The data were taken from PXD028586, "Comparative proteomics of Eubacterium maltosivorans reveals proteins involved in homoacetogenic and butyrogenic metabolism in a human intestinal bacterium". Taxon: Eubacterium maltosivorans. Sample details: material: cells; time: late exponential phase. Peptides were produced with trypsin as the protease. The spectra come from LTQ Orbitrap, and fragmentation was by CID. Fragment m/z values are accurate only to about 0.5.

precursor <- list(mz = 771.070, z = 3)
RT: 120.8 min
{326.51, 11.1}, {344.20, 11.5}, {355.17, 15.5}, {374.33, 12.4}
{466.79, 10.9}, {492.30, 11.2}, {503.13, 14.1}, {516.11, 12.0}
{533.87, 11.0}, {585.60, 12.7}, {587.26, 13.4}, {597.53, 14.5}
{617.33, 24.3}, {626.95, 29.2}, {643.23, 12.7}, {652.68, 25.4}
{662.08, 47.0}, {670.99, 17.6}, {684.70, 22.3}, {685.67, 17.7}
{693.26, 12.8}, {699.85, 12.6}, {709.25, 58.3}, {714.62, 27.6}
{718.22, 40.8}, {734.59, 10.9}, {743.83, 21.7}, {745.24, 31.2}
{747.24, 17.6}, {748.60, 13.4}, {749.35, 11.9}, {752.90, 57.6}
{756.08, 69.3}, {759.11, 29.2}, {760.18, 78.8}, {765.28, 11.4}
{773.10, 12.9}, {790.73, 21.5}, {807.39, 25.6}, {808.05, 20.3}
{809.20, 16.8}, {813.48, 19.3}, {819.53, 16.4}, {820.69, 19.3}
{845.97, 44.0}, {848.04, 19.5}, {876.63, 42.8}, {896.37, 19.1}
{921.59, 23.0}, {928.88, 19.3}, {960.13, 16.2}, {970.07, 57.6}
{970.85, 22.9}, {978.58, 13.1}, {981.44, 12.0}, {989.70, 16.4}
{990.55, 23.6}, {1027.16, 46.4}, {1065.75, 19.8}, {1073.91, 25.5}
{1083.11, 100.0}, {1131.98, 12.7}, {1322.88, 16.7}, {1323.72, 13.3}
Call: IETPALENIDLLLGSDGGENLK
How sure: 90%
Not ruled out: none
PTMs: none
Elemental formula: C100H167N25O37
Source protein: Histidine--tRNA ligase (hisS, A0A4P9C898)
Taxon: Eubacterium maltosivorans
Measured neutral mass: 2310.188 Da
Residues whose order the peaks leave open: I1-T3, P4-I9, D10-L12, N20-L21
Ion assignments:
* 344.20 = b3
* 374.33 = y3
* 503.13 = y4
* 617.33 = y6
* 662.08 = b12(2+)
* 718.22 = b13(2+)
* 747.24 = b14(2+)
* 765.28 = precursor-H2O(3+)
* 790.73 = b15(2+)
* 819.53 = y8
* 848.04 = b16(2+)
* 876.63 = b17(2+) or y9
* 981.44 = b9
* 1083.11 = b21(2+)
* 1322.88 = b12
* 1323.72 = b12 M+1